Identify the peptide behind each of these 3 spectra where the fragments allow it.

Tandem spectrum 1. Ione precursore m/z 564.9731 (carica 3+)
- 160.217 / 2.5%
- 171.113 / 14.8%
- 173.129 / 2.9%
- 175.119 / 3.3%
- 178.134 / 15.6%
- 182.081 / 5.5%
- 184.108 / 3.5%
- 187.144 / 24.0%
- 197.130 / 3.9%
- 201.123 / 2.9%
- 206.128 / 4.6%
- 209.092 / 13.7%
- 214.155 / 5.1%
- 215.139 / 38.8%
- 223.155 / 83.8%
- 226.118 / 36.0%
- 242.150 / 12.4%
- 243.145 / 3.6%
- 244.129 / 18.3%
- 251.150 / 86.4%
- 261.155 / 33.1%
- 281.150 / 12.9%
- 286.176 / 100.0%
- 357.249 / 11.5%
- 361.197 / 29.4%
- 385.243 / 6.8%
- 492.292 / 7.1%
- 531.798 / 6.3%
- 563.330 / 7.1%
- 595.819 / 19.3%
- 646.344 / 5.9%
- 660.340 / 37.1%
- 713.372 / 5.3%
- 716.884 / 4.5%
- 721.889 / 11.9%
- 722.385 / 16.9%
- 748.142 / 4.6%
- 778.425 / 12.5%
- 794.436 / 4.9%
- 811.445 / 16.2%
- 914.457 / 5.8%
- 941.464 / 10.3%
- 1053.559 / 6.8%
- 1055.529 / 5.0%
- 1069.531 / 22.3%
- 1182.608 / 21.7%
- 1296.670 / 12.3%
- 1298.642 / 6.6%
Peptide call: no confident match

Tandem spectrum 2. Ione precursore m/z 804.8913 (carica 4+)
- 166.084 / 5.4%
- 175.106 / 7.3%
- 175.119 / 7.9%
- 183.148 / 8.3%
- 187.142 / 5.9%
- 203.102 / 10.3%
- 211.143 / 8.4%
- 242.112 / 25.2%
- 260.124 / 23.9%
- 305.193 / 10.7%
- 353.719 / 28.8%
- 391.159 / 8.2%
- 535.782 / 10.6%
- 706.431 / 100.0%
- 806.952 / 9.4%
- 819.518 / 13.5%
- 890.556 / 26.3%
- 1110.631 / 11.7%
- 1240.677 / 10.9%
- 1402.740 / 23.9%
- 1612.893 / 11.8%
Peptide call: TTGLVC(cam)DSGDGVSHMVPVYEGYALPHAILR at M+2, good
Share of listed intensity explained: 83%
Peak assignments: 175.106 (a(2)), 175.119 (y(1)), 183.148 (LP-CO internal), 203.102 (b(2)), 211.143 (LP internal), 242.112 (b(3)-H2O), 260.124 (b(3)), 305.193 (y(5)++), 353.719 (y(6)++), 706.431 (y(6)), 819.518 (y(7)), 890.556 (y(8)), 1110.631 (y(10)), 1402.740 (y(12))

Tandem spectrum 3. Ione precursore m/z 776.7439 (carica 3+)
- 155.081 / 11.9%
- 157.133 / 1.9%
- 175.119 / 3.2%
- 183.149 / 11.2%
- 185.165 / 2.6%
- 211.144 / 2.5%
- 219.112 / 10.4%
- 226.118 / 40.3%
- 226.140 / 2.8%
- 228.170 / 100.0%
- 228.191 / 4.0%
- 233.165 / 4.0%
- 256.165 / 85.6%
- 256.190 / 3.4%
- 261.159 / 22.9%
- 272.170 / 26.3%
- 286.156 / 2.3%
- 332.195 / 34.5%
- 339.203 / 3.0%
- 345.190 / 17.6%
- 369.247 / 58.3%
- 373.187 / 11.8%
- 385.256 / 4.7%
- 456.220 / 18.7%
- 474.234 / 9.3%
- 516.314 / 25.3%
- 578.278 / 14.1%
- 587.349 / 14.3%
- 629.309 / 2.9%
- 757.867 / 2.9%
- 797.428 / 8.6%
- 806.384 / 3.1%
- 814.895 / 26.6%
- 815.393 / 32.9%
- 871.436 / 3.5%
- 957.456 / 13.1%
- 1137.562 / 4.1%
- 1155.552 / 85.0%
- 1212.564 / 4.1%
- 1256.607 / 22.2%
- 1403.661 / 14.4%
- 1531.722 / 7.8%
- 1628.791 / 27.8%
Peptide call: (cam)-VVLFALPGAFTPTC(cam)SSTHLPR, fair
Peak assignments: 155.081 (PG internal), 175.119 (y(1)), 183.149 (LP-CO internal), 211.144 (LP internal), 219.112 (FA internal), 226.118 (PGA internal), 228.170 (a(2)), 233.165 (LF-CO internal), 256.165 (b(2)), 261.159 (LF internal), 272.170 (y(2)), 332.195 (LFA internal), 339.203 (ALPG internal), 369.247 (b(3)), 373.187 (PGAF internal), 385.256 (y(3)), 474.234 (PGAFT internal), 516.314 (b(4)), 578.278 (y(10)++), 587.349 (b(5)), 757.867 (y(14)-NH3++), 797.428 (y(7)), 806.384 (y(15)-NH3++), 814.895 (y(15)++), 815.393 (y(15)++ M+1), 871.436 (y(16)++), 957.456 (y(8)), 1137.562 (y(10)-H2O), 1155.552 (y(10)), 1256.607 (y(11)), 1403.661 (y(12)), 1531.722 (y(14)), 1628.791 (y(15))

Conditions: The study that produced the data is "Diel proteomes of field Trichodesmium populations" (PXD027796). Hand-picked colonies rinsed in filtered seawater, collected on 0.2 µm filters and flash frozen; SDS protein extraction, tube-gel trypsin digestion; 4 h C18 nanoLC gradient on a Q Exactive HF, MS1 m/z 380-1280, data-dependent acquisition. Protease: trypsin. The instrument was Q Exactive HF.